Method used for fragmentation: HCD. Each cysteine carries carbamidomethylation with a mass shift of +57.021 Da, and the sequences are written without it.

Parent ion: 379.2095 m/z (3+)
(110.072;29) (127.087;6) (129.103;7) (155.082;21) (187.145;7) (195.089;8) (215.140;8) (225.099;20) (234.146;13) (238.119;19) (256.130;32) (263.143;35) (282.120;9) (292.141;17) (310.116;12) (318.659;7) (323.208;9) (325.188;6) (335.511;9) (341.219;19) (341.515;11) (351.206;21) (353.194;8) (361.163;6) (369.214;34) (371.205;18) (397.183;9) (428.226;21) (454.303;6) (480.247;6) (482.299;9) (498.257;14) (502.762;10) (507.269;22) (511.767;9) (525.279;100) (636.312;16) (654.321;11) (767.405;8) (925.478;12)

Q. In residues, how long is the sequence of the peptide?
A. Its length is 11 residues.

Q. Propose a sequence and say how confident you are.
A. IPGTLEPGHSK
Estimated confidence: 99%

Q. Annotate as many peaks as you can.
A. 110.072 is immonium H, 127.087 is PG-CO internal, 129.103 is y1-H2O, 155.082 is PG internal, 187.145 is TL-CO internal, 195.089 is GH internal, 215.140 is TL internal, 225.099 is HS internal, 234.146 is y2, 238.119 is PGT-H2O internal, 256.130 is PGT internal, 263.143 is y5++, 282.120 is GHS internal, 292.141 is PGH internal, 318.659 is y6-H2O++, 341.219 is a4, 341.515 is y10+++, 351.206 is b4-H2O, 353.194 is y3-H2O, 369.214 is b4, 371.205 is y3, 428.226 is y4, 454.303 is a5, 482.299 is b5, 498.257 is PGTLE internal, 502.762 is y10-H2O++, 507.269 is y5-H2O, 511.767 is y10++, 525.279 is y5, 636.312 is y6-H2O, 654.321 is y6, 767.405 is y7, 925.478 is y9